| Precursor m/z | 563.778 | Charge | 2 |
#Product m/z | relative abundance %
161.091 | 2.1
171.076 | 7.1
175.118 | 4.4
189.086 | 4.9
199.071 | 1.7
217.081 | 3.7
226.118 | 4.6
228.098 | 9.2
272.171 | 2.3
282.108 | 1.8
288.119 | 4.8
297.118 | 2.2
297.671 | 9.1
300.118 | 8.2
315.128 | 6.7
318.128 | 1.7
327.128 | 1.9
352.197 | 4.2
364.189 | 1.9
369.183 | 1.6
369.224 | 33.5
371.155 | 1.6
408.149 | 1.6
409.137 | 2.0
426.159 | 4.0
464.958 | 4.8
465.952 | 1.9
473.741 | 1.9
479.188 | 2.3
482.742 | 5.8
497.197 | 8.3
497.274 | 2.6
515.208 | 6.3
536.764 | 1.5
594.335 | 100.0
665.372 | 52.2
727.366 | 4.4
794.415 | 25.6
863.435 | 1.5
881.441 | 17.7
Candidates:
- GSTSEAPQPPR - 0.99
Modified residues: none
Monoisotopic mass: 1125.5415 Da
Organism: Homo sapiens
Precursor neutral mass: 1125.541 Da
Stretches of unproven order: G1-T3, P7-Q8
Peak annotations:
- y1, 175.118
- y2, 272.171
- y3, 369.224
- y5, 594.335
- y5++, 297.671
- y6, 665.372
- y7, 794.415
- y8, 881.441
- y3-NH3, 352.197
- y8-H2O, 863.435
- y9-H2O++, 482.742
- b3-H2O, 228.098
- b4-H2O, 315.128
- b6-H2O, 515.208
- int ST-CO, 161.091
- int ST-H2O, 171.076
- int ST, 189.086
- int SE-H2O, 199.071
- int SE, 217.081
- int PQ, 226.118
- int SEA, 288.119
- int TSE-H2O, 300.118
- int TSE, 318.128

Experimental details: Organism(s): Homo sapiens. Frag. method: HCD.